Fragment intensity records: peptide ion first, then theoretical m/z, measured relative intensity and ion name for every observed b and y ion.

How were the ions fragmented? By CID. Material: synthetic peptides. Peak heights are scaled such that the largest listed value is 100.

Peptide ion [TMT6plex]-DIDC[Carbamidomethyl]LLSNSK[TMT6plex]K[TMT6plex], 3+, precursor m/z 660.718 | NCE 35
<peaks>
345.197/23 "b1"
367.270/3 "y2++"
376.276/17 "y1"
410.786/8 "y3++"
458.281/8 "b2"
467.808/12 "y4++"
511.324/15 "y5++"
567.866/11 "y6++"
573.308/60 "b3"
624.408/12 "y7++"
704.423/100 "y8++"
733.339/20 "b4"
761.937/23 "y9++"
802.940/11 "b10++"
818.479/41 "y10++"
820.566/9 "y3"
846.423/18 "b5"
934.609/7 "y4"
959.507/13 "b6"
1021.641/14 "y5"
1046.539/3 "b7"
1134.725/4 "y6"
1160.582/2 "b8"
1247.614/2 "b9"
</peaks>

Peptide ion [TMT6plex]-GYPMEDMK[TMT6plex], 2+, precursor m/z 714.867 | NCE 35
<peaks>
287.192/18 "b1"
376.276/9 "y1"
450.255/44 "b2"
490.243/3 "y6++"
507.316/100 "y2"
547.308/1 "b3"
571.775/3 "y7++"
622.343/17 "y3"
678.348/7 "b4"
751.386/8 "y4"
807.391/13 "b5"
882.426/5 "y5"
922.418/99 "b6"
979.479/91 "y6"
1053.458/6 "b7"
1142.542/7 "y7"
</peaks>

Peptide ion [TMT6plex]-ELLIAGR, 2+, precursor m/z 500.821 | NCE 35
<peaks>
175.119/20 "y1"
232.140/4 "y2"
303.178/9 "y3"
359.213/43 "b1"
416.262/19 "y4"
472.297/41 "b2"
529.346/27 "y5"
585.381/100 "b3"
642.430/65 "y6"
698.465/100 "b4"
769.502/61 "b5"
826.524/40 "b6"
</peaks>

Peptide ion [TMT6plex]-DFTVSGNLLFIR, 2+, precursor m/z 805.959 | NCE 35
<peaks>
288.203/4 "y2"
345.197/70 "b1"
435.271/13 "y3"
492.266/37 "b2"
509.806/3 "y9++"
548.355/12 "y4"
560.330/1 "y10++"
593.313/59 "b3"
661.440/10 "y5"
692.382/64 "b4"
775.482/12 "y6"
779.414/29 "b5"
832.504/35 "y7"
836.435/9 "b6"
919.536/100 "y8"
950.478/52 "b7"
1018.604/51 "y9"
1063.562/51 "b8"
1119.652/60 "y10"
1176.646/50 "b9"
1266.720/77 "y11"
1323.715/31 "b10"
1436.799/24 "b11"
</peaks>

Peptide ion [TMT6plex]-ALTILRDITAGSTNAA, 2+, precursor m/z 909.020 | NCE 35
<peaks>
301.207/5 "b1"
376.183/2 "y4"
414.291/7 "b2"
515.339/7 "b3"
520.236/2 "y6"
563.363/3 "b8++"
591.273/3 "y7"
613.887/3 "b9++"
628.423/8 "b4"
649.406/6 "b10++"
677.916/5 "b11++"
692.321/2 "y8"
721.432/10 "b12++"
741.507/8 "b5"
758.920/3 "y15++"
771.956/9 "b13++"
805.405/4 "y9"
828.978/100 "b14++"
864.496/49 "b15++"
897.608/2 "b6"
1012.635/19 "b7"
1076.533/7 "y11"
1125.719/10 "b8"
1189.617/9 "y12"
1226.767/9 "b9"
1297.804/15 "b10"
1302.701/5 "y13"
1354.826/5 "b11"
1403.749/8 "y14"
1441.858/3 "b12"
1516.833/7 "y15"
1542.905/2 "b13"
</peaks>

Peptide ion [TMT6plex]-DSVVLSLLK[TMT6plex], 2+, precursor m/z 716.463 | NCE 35
<peaks>
345.197/35 "b1"
376.276/100 "y1"
401.784/1 "y5++"
432.229/34 "b2"
489.360/70 "y2"
531.298/73 "b3"
602.444/68 "y3"
630.366/93 "b4"
689.476/99 "y4"
743.450/60 "b5"
802.560/83 "y5"
830.482/33 "b6"
901.628/66 "y6"
943.566/26 "b7"
1000.697/19 "y7"
1056.650/39 "b8"
1087.729/35 "y8"
</peaks>

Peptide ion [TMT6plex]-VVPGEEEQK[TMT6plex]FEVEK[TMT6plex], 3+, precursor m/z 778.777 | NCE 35
<peaks>
302.697/1 "y3++"
329.239/33 "b1"
376.276/16 "y1"
428.307/48 "b2"
505.318/12 "y2"
604.387/18 "y3"
619.381/10 "y6++"
683.411/29 "y7++"
711.424/9 "b5"
727.916/24 "b9++"
733.429/12 "y4"
747.932/16 "y8++"
801.451/11 "b10++"
812.453/22 "y9++"
840.466/8 "b6"
865.972/28 "b11++"
876.975/3 "y10++"
880.498/17 "y5"
905.485/15 "y11++"
915.506/13 "b12++"
954.012/100 "y12++"
969.509/10 "b7"
980.027/24 "b13++"
1003.546/63 "y13++"
1097.568/2 "b8"
1237.756/1 "y6"
1752.942/4 "y10"
</peaks>

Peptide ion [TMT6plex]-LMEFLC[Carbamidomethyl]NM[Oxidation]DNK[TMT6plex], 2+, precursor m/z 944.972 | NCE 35
<peaks>
343.254/23 "b1"
376.276/32 "y1"
474.295/23 "b2"
490.319/100 "y2"
513.731/5 "y6++"
570.273/2 "y7++"
603.337/48 "b3"
605.346/16 "y3"
750.406/46 "b4"
752.381/21 "y4"
773.849/7 "y10++"
863.490/64 "b5"
866.424/27 "y5"
1023.520/23 "b6"
1026.455/30 "y6"
1137.563/15 "b7"
1139.539/22 "y7"
1284.599/3 "b8"
1286.607/32 "y8"
1399.626/71 "b9"
1415.650/15 "y9"
1513.669/5 "b10"
1546.690/22 "y10"
</peaks>

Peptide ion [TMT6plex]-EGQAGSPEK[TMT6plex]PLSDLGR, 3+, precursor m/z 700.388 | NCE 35
<peaks>
230.629/5 "y4++"
345.224/33 "y3"
359.213/4 "b1"
416.234/2 "b2"
544.293/7 "b3"
547.283/2 "y5"
557.843/15 "y8++"
615.330/4 "b4"
660.367/2 "y6"
670.890/14 "y10++"
672.351/20 "b5"
714.406/2 "y11++"
720.398/1 "b10++"
742.917/4 "y12++"
757.420/13 "y7"
759.383/10 "b6"
776.940/5 "b11++"
778.436/4 "y13++"
820.456/3 "b12++"
842.465/2 "y14++"
870.976/11 "y15++"
877.970/100 "b13++"
934.512/3 "b14++"
963.023/8 "b15++"
985.479/9 "b8"
1114.678/1 "y8"
1340.774/1 "y10"
</peaks>

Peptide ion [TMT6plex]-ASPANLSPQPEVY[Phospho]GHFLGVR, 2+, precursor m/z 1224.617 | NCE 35
<peaks>
388.239/4 "b2"
444.293/2 "y4"
556.329/3 "b4"
591.361/2 "y5"
670.372/11 "b5"
728.420/2 "y6"
783.456/16 "b6"
785.442/5 "y7"
870.488/26 "b7"
929.440/1 "b15++"
967.541/2 "b8"
982.475/2 "y17++"
1002.975/2 "b16++"
1028.471/7 "y8"
1031.001/3 "y18++"
1059.517/4 "b17++"
1074.517/4 "y19++"
1088.027/2 "b18++"
1095.600/18 "b9"
1127.540/8 "y9"
1137.562/5 "b19++"
1192.652/100 "b10"
1256.582/2 "y10"
1321.695/5 "b11"
1353.635/26 "y11"
1420.763/5 "b12"
1481.694/6 "y12"
1578.746/23 "y13"
1663.793/2 "b13"
1665.778/9 "y14"
1720.814/1 "b14"
1778.863/3 "y15"
1857.873/1 "b15"
1892.906/2 "y16"
1963.943/2 "y17"
</peaks>